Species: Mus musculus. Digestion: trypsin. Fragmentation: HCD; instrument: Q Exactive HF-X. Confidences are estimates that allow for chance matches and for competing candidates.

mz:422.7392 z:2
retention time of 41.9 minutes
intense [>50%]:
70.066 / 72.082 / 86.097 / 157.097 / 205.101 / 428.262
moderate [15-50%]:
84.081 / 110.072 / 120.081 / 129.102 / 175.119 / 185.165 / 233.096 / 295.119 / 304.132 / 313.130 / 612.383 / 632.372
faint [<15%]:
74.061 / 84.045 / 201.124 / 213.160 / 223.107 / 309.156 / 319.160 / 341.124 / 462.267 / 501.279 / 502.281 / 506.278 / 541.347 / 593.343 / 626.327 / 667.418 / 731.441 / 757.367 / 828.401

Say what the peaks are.
y1 (175.12), y4 (428.26), y5 (541.35), y6 (612.38), b2 (233.10), b3 (304.13), a1 (74.06), a2 (205.10), VG-CO internal (129.10), VG internal (157.10), immonium P (70.07), immonium V (72.08), immonium L/I (86.10)

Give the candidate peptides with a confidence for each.
* TMALPVGR (highly likely)

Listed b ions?
b2 and b3.

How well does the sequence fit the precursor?
Using the theoretical m/z of 422.7391, one obtains an error of +0.2 ppm.